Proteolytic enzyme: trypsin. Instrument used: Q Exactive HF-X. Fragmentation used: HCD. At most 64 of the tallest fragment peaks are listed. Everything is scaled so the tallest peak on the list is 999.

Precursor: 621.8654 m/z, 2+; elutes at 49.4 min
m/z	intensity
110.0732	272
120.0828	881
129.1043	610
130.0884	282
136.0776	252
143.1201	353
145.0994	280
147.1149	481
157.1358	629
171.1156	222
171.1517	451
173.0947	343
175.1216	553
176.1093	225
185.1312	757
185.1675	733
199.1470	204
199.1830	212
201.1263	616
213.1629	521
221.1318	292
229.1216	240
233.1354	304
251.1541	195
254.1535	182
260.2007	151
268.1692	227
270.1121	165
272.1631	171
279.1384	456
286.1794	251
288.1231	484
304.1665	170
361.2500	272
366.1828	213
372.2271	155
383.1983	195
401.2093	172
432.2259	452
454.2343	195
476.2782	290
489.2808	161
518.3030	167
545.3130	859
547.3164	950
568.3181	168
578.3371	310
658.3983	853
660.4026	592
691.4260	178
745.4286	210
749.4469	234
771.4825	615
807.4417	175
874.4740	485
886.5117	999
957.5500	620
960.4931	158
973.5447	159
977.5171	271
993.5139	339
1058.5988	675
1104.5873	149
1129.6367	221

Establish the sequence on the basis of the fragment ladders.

The 2+ precursor ion, m/z 621.8654, has neutral mass 1241.716 Da.

y series, read from the C-terminus, starting from water plus a proton (19.018):
y1 175.1216: +156.1038 = R
y2 304.1665: +129.0449 = E
y3 432.2259: +128.0594 = Q
y4 545.3130: +113.0871 = L/I
y5 658.3983: +113.0853 = L/I
y6 771.4825: +113.0842 = L/I
y7 886.5117: +115.0292 = D
y8 957.5500: +71.0383 = A
y9 1058.5988: +101.0488 = T
y10 1129.6367: +71.0379 = A
Delta mass, final y ion to intact peptide (MH+): 113.09 = L/I

b series (read from the N-terminus; start 1.007, a proton):
b2 185.1312: +184.1239 = a gap (could be A + L/I, in either order)
b3 286.1794: +101.0482 = T

Matched to LATADLLIQER, 1241.698 Da calc. Note that the steps do not separate L from I.

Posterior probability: 0.99
Fragment matches: 157.14 -> a2 | 175.12 -> y1 | 185.13 -> b2 | 268.17 -> b3-H2O | 270.11 -> internal TAD-H2O | 286.18 -> b3 | 288.12 -> internal TAD | 304.17 -> y2 | 401.21 -> internal TADL | 432.23 -> y3 | 454.23 -> b5-H2O | 545.31 -> y4 | 658.40 -> y5 | 771.48 -> y6 | 886.51 -> y7 | 957.55 -> y8 | 1058.60 -> y9 | 1129.64 -> y10